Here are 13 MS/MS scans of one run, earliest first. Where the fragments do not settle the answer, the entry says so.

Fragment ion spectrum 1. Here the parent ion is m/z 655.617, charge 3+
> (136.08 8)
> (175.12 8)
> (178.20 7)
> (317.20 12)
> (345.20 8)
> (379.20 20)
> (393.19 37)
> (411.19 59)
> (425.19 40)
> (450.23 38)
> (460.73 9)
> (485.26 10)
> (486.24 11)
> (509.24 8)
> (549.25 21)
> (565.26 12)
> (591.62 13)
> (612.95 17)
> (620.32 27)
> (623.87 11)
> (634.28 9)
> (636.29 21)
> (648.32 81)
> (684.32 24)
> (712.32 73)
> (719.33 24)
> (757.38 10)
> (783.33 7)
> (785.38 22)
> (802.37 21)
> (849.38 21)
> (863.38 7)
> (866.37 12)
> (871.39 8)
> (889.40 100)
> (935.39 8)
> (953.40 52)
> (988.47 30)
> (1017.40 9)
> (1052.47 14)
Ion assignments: 175.12 y1 +R, 450.23 y4 +STS, 565.26 y5 +D, 636.29 y6 +A, 1017.40 y9 +SM[Dioxidation]M, 345.20 b1 +[TMT6plex]-D, 549.25 b3 +M[Oxidation]G, 712.32 b4 +Y, 849.38 b5 +H, 425.19 b5++, 485.26 b3-CH4SO, 648.32 b4-CH4SO, 785.38 b5-CH4SO, 509.24 b7-H2O++, 317.20 a1, 684.32 a4, 634.28 p-CH4SO+++, 136.08 Imm-Y
Match: [TMT6plex]-DM[Oxidation]GYHVSM[Dioxidation]MADSTSR [55%]; [TMT6plex]-DM[Oxidation]GYHVSMM[Dioxidation]ADSTSR [35%]
The fragments leave the site open.
Protein match: V-type proton ATPase catalytic subunit A (Atp6v1a, P50516); Taxon: Mus musculus; Precursor neutral mass: 1963.829 Da

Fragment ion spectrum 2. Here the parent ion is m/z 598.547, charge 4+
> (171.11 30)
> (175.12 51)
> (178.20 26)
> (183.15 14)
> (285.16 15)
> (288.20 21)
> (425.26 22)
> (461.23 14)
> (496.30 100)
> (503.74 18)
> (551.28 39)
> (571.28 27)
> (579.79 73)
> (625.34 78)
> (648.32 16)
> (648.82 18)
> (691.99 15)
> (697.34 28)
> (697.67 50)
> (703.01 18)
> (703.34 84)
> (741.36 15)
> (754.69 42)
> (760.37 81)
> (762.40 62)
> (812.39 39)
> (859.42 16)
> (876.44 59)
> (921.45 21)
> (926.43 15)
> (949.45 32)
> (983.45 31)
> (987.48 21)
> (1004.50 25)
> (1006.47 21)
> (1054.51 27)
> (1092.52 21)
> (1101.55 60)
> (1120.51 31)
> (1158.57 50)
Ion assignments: 175.12 y1 +R, 288.20 y2 +L, 425.26 y3 +H, 496.30 y4 +A, 625.34 y5 +E, 762.40 y6 +H, 876.44 y7 +N, 1004.50 y8 +Q, 1101.55 y9 +P, 551.28 y9++, 1158.57 y10 +G, 579.79 y10++, 648.32 y11++ +H, 703.01 y18+++, 171.11 b2 +IG, 285.16 b3 +N, 859.42 y7-NH3, 987.48 y8-NH3, 571.28 y10-NH3++, 648.82 y11++ isotope
Match: IGNPLDRDTNHGPQNHEAHLR [99%]
Cleavages seen: 13 of 20; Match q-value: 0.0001; Protein match: Cytosolic 10-formyltetrahydrofolate dehydrogenase (Aldh1l1, Q8R0Y6); Taxon: Mus musculus; Precursor neutral mass: 2390.159 Da

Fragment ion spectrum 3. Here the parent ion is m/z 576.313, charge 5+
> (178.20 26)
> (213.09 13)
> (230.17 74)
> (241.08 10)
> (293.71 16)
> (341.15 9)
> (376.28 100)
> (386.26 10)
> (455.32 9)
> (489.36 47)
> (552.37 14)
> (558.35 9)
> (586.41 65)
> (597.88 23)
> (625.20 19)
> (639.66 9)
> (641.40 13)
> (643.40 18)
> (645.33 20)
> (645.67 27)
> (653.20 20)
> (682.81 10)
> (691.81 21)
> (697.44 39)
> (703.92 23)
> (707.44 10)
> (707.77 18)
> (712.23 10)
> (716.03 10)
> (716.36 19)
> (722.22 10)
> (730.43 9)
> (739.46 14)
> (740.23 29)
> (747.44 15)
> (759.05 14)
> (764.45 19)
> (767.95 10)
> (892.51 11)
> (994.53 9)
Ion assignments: 376.28 y1 +K[TMT6plex], 489.36 y2 +L, 586.41 y3 +P, 293.71 y3++, 739.46 y9++, 641.40 y11+++ +SK[TMT6plex], 707.44 y13+++ +PT, 697.44 y4-NH3, 241.08 b2-H2O, 653.20 b5-H2O, 740.23 b6-H2O, 691.81 b10-H2O++, 213.09 internal-PD, 341.15 internal-PDQ, 455.32 internal-K[TMT6plex]P, 552.37 internal-K[TMT6plex]PP, 643.40 internal-PTSK[TMT6plex], 764.45 internal-PPK[TMT6plex]PD, 892.51 internal-PPK[TMT6plex]PDQ, 230.17 tag ion, 707.77 y13+++ isotope
Match: EEDC[Carbamidomethyl]HSPTSK[TMT6plex]PPK[TMT6plex]PDQPLK[TMT6plex] [90%]
Cleavages seen: 6 of 18; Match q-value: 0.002; Protein match: Eukaryotic translation initiation factor 4B (Eif4b, Q8BGD9); Taxon: Mus musculus; Precursor neutral mass: 2876.529 Da

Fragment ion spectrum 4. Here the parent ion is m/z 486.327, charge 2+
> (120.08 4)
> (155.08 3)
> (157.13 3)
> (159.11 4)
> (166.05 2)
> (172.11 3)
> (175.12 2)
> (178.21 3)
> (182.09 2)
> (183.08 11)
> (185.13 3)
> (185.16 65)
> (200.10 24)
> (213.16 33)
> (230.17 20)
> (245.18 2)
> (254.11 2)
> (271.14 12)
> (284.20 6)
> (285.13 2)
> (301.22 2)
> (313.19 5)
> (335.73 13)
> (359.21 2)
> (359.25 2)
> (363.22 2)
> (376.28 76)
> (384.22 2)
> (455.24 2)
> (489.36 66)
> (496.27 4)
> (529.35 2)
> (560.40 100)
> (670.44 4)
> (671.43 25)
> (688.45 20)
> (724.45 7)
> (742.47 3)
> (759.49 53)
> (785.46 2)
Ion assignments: 376.28 y1 +K[TMT6plex], 489.36 y2 +L, 560.40 y3 +A, 688.45 y4 +Q, 759.49 y5 +A, 213.16 b2 +VI, 284.20 b3 +A, 359.25 y1-NH3, 670.44 y4-H2O, 671.43 y4-NH3, 742.47 y5-NH3, 185.16 a2, 157.13 internal-IA-CO, 172.11 internal-AQ-CO, 185.13 internal-IA, 200.10 internal-AQ, 271.14 internal-AQA, 313.19 internal-IAQ, 384.22 internal-IAQA, 230.17 tag ion
Match: VIAQALK[TMT6plex] [99%]
Cleavages seen: 5 of 6; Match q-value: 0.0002; Precursor neutral mass: 970.639 Da

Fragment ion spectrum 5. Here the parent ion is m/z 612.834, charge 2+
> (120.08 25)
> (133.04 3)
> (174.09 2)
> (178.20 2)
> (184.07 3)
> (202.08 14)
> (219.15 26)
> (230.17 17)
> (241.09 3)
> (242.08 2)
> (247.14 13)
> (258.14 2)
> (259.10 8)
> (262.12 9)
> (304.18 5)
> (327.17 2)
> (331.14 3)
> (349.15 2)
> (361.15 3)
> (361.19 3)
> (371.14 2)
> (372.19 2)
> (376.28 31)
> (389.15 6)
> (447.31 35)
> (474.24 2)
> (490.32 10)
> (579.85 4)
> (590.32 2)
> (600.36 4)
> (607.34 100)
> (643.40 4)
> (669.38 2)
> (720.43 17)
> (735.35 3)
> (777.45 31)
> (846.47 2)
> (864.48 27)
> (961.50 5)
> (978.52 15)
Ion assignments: 376.28 y1 +K[TMT6plex], 447.31 y2 +A, 607.34 y3 +C[Carbamidomethyl], 720.43 y4 +I, 777.45 y5 +G, 864.48 y6 +S, 978.52 y7 +N, 247.14 b2 +VF, 361.19 b3 +N, 590.32 y3-NH3, 846.47 y6-H2O, 961.50 y7-NH3, 219.15 a2, 174.09 internal-NS-CO, 184.07 internal-NS-H2O, 202.08 internal-NS, 241.09 internal-NSG-H2O, 258.14 internal-SGI, 259.10 internal-NSG, 262.12 internal-FN, 331.14 internal-GIC[Carbamidomethyl], 349.15 internal-FNS, 372.19 internal-NSGI, 120.08 Imm-F, 133.04 Imm-C(cam), 230.17 tag ion
Match: VFNSGIC[Carbamidomethyl]AK[TMT6plex] [99%]
Cleavages seen: 7 of 8; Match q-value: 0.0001; Protein match: GTPase IMAP family member 4 (Gimap4, Q99JY3); Taxon: Mus musculus; Precursor neutral mass: 1223.653 Da

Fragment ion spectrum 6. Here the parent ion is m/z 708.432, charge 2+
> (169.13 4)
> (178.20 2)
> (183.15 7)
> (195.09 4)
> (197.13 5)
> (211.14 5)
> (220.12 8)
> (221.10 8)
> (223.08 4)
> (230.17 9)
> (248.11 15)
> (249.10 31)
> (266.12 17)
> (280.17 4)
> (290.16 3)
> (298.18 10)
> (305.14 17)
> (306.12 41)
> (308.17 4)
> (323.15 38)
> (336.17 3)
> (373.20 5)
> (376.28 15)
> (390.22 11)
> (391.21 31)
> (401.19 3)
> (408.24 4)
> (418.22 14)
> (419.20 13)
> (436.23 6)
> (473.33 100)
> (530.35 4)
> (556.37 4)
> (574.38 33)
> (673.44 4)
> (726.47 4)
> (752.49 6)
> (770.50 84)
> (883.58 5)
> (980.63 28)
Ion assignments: 376.28 y1 +K[TMT6plex], 473.33 y2 +P, 574.38 y3 +T, 673.44 y4 +V, 770.50 y5 +P, 883.58 y6 +I, 980.63 y7 +P, 266.12 b2 +QH, 323.15 b3 +G, 436.23 b4 +I, 556.37 y3-H2O, 752.49 y5-H2O, 248.11 b2-H2O, 249.10 b2-NH3, 305.14 b3-H2O, 306.12 b3-NH3, 418.22 b4-H2O, 419.20 b4-NH3, 408.24 a4, 169.13 internal-PV-CO, 183.15 internal-IP-CO, 195.09 internal-HG, 197.13 internal-PV, 211.14 internal-IP, 280.17 internal-PVT-H2O, 298.18 internal-PVT, 308.17 internal-HGI, 230.17 tag ion
Match: QHGIPIPVTPK[TMT6plex] [99%]
Cleavages seen: 9 of 10; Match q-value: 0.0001; Protein match: Argininosuccinate synthase (Ass1, P16460); Taxon: Mus musculus; Precursor neutral mass: 1414.849 Da

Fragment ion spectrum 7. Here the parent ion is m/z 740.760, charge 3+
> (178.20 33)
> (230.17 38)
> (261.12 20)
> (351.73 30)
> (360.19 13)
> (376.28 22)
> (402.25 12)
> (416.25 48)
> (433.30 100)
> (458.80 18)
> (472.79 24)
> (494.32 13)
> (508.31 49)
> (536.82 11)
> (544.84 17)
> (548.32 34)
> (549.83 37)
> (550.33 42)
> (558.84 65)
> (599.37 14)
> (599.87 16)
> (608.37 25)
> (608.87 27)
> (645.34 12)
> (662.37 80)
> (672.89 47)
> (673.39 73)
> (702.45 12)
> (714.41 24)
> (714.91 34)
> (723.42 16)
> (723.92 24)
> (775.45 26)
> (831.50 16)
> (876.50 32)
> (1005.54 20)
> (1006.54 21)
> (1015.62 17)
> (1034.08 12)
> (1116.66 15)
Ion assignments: 376.28 y1 +K[TMT6plex], 433.30 y2 +G, 548.32 y3 +N[Deamidated], 662.37 y4 +N, 775.45 y5 +I, 876.50 y6 +T, 1005.54 y7 +E, 702.45 b2 +[TMT6plex]-K[TMT6plex]D, 351.73 b2++, 831.50 b3 +E, 416.25 b3++, 472.79 b4++ +I, 1015.62 b5 +A, 508.31 b5++, 1116.66 b6 +T, 558.84 b6++, 608.37 b7++ +V, 672.89 b8++ +E, 723.42 b9++ +T, 645.34 y4-NH3, 549.83 b6-H2O++, 599.37 b7-H2O++, 714.41 b9-H2O++, 230.17 tag ion, 550.33 b6-H2O++ isotope, 599.87 b7-H2O++ isotope, 608.87 b7++ isotope, 673.39 b8++ isotope, 714.91 b9-H2O++ isotope, 723.92 b9++ isotope, 1006.54 y7 isotope
Match: [TMT6plex]-K[TMT6plex]DEIATVETINN[Deamidated]GK[TMT6plex] [99%]
Cleavages seen: 12 of 13; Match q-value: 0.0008; Protein match: 4-trimethylaminobutyraldehyde dehydrogenase (Aldh9a1, Q9JLJ2); Taxon: Mus musculus; Precursor neutral mass: 2219.258 Da

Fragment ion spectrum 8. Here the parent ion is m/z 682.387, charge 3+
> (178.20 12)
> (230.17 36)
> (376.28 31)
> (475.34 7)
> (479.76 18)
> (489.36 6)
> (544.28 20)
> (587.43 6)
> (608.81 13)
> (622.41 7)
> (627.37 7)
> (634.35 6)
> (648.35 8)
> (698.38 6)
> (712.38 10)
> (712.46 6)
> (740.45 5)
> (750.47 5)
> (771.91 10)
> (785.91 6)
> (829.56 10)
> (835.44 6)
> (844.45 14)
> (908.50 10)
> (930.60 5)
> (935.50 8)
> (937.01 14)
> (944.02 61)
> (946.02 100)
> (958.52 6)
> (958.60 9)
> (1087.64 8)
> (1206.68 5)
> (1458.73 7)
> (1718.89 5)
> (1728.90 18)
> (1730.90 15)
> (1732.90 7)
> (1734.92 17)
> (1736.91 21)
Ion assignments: 376.28 y1 +K[TMT6plex], 475.34 y2 +V, 622.41 y3 +F, 750.47 y4 +Q, 958.52 y6 +GE[Cation:Na], 479.76 y6++, 544.28 y7++ +E, 608.81 y8++ +E, 1458.73 y10 +LE, 587.43 b1 +[TMT6plex]-K[TMT6plex], 829.56 b3 +LE, 958.60 b4 +E, 1087.64 b5 +E, 648.35 b7++ +GE[Cation:Na], 712.38 b8++ +Q, 785.91 b9++ +F, 835.44 b10++ +V, 930.60 a4, 230.17 tag ion
Match: [TMT6plex]-K[TMT6plex]LEEEGEQFVK[TMT6plex] plus a sodium ion in place of a proton (+21.982 Da), site not determined [90%]
Protein match: Sterol carrier protein 2 (Scp2, P32020); Taxon: Mus musculus; Precursor neutral mass: 2044.139 Da

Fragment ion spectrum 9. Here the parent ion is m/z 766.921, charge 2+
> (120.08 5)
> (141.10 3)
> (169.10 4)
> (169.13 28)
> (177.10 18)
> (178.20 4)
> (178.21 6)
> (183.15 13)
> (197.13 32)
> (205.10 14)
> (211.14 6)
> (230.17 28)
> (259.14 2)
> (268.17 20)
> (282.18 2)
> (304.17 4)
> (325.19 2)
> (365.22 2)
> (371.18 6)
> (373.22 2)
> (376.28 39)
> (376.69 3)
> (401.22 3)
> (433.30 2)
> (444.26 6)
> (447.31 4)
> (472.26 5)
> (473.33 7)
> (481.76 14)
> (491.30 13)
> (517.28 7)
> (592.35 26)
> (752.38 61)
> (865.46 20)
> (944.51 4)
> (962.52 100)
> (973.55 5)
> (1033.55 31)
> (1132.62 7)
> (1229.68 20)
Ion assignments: 376.28 y1 +K[TMT6plex], 491.30 y2 +D, 592.35 y3 +T, 752.38 y4 +C[Carbamidomethyl], 865.46 y5 +I, 962.52 y6 +P, 481.76 y6++, 1033.55 y7 +A, 517.28 y7++, 1132.62 y8 +V, 1229.68 y9 +P, 205.10 b2 +GF, 304.17 b3 +V, 401.22 b4 +P, 944.51 y6-H2O, 177.10 a2, 373.22 a4, 141.10 internal-AP-CO, 169.10 internal-AP, 169.13 internal-VP-CO, 183.15 internal-PI-CO, 197.13 internal-VP, 211.14 internal-PI, 268.17 internal-PVA, 282.18 internal-API, 365.22 internal-PVAP, 371.18 internal-PIC[Carbamidomethyl], 120.08 Imm-F, 230.17 tag ion
Match: GFVPVAPIC[Carbamidomethyl]TDK[TMT6plex] [99%]
Cleavages seen: 10 of 11; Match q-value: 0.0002; Protein match: Putative protein-lysine deacylase ABHD14B (Abhd14b, Q8VCR7); Taxon: Mus musculus; Precursor neutral mass: 1531.827 Da

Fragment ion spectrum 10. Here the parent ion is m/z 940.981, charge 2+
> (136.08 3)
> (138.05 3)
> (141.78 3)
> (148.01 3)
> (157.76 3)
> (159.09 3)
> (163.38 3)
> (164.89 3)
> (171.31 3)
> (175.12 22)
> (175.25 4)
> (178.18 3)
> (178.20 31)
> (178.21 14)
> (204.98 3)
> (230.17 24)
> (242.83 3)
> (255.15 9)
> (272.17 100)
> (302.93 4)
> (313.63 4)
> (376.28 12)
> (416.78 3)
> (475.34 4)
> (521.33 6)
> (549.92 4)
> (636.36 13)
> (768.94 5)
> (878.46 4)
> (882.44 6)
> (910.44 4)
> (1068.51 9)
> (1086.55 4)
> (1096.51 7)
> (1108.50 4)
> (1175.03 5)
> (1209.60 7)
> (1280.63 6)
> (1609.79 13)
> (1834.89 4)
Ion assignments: 175.12 y1 +R, 272.17 y2 +P, 521.33 b2 +K[TMT6plex]Y, 636.36 b3 +D, 910.44 b5 +NC[Carbamidomethyl], 1096.51 b6 +W, 1209.60 b7 +L, 1280.63 b8 +A, 1609.79 b11 +LTD, 255.15 y2-NH3, 882.44 a5, 1068.51 a6, 136.08 Imm-Y, 159.09 Imm-W, 230.17 tag ion
Match: K[TMT6plex]YDNC[Carbamidomethyl]WLALTDPR [75%]; [TMT6plex]-KYDNC[Carbamidomethyl]WLALTDPR [20%]
The fragments leave the site open.
Protein match: Phosphoenolpyruvate carboxykinase, cytosolic [GTP] (Pck1, Q9Z2V4); Taxon: Mus musculus; Precursor neutral mass: 1879.947 Da

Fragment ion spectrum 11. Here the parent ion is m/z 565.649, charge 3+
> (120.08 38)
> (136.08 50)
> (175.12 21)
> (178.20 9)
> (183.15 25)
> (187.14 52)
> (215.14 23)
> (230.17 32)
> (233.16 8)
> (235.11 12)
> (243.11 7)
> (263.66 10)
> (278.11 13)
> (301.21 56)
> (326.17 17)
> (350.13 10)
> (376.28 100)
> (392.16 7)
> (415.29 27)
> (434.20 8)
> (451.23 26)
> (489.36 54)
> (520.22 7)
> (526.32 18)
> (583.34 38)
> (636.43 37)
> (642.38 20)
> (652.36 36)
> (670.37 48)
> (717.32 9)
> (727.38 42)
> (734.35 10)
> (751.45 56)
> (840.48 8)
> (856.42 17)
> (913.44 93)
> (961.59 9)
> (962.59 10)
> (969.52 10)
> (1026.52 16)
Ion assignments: 376.28 y1 +K[TMT6plex], 489.36 y2 +L, 636.43 y3 +F, 751.45 y4 +D, 961.59 y6 +PI, 215.14 b2 +TL, 734.35 b6, 717.32 b6-NH3, 187.14 a2, 243.11 internal-NQ, 278.11 internal-YN, 326.17 internal-PID, 392.16 internal-YNN, 520.22 internal-YNNQ, 120.08 Imm-F, 136.08 Imm-Y, 230.17 tag ion, 962.59 y6 isotope
Match: TLYNNQPIDFLK[TMT6plex] [99%]
Cleavages seen: 6 of 11; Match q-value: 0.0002; Protein match: Bleomycin hydrolase (Blmh, Q8R016); Taxon: Mus musculus; Precursor neutral mass: 1693.925 Da

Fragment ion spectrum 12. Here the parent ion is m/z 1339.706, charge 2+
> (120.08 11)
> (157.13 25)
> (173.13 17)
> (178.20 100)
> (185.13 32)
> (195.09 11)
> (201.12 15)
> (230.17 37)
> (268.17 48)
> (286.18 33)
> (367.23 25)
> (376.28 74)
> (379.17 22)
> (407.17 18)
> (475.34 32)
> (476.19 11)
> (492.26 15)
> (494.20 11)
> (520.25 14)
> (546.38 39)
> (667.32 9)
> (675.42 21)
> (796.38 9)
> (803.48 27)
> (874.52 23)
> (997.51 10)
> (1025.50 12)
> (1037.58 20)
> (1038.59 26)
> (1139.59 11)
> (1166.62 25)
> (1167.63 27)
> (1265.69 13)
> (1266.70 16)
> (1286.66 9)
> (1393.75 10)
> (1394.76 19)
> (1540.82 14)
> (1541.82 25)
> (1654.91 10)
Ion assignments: 376.28 y1 +K[TMT6plex], 475.34 y2 +V, 546.38 y3 +A, 675.42 y4 +E, 803.48 y5 +Q, 874.52 y6 +A, 1037.58 y7 +Y, 1166.62 y8 +E, 1265.69 y9 +V, 1393.75 y10 +Q, 1540.82 y11 +F, 185.13 b2 +AI, 286.18 b3 +T, 1025.50 b10, 268.17 b3-H2O, 367.23 b4-H2O, 157.13 a2, 997.51 a10, 173.13 internal-TV-CO, 195.09 internal-GH, 201.12 internal-TV, 407.17 internal-PDGH, 520.25 internal-PDGHL, 667.32 internal-PDGHLF, 120.08 Imm-F, 230.17 tag ion, 1167.63 y8 isotope, 1266.70 y9 isotope, 1541.82 y11 isotope
Match: AITVFSPDGHLFQVEYAQEAVK[TMT6plex] [99%]
Cleavages seen: 14 of 21; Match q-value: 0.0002; Precursor neutral mass: 2677.397 Da

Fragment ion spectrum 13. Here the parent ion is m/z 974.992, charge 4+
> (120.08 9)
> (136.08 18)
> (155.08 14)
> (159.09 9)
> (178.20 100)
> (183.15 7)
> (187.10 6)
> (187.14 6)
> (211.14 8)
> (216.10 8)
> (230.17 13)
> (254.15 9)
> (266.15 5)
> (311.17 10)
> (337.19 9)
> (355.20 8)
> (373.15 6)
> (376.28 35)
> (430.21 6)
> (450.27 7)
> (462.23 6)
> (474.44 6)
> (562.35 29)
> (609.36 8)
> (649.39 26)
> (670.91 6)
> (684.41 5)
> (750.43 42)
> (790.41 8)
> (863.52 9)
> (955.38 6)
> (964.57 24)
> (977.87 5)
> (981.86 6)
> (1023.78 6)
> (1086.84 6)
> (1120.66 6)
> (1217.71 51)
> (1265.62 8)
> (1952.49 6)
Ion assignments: 376.28 y1 +K[TMT6plex], 562.35 y2 +W, 649.39 y3 +S, 750.43 y4 +T, 863.52 y5 +I, 964.57 y6 +T, 1120.66 y8 +GV, 1217.71 y9 +P, 609.36 y9++, 216.10 b2 +NT, 790.41 b7, 311.17 b3-H2O, 155.08 internal-PG, 183.15 internal-PL-CO, 211.14 internal-PL, 254.15 internal-PGV, 355.20 internal-PGVT, 373.15 internal-WEG, 462.23 internal-FTNV, 120.08 Imm-F, 136.08 Imm-Y, 159.09 Imm-W, 230.17 tag ion
Match: NTIFTNVAETSDGGVYWEGIDEPLAPGVTITSWK[TMT6plex] [90%]
Cleavages seen: 10 of 33; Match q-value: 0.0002; Protein match: Phosphoenolpyruvate carboxykinase, cytosolic [GTP] (Pck1, Q9Z2V4); Taxon: Mus musculus; Precursor neutral mass: 3895.939 Da

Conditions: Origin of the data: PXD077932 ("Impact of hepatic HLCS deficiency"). The sample originates from Mus musculus. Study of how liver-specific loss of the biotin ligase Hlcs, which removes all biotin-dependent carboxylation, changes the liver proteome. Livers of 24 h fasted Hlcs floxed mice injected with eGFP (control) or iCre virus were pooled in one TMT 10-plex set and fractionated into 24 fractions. Sample conditions: run type: fraction series; material: liver; genotype: Hlcs floxed; time: 24 h fasted; tmt mix: eGFP-injected control and iCre-injected Hlcs liver knockout; fraction: 2. Cleavage enzyme: trypsin. Mass spectrometer Orbitrap Fusion Lumos, fragmentation HCD.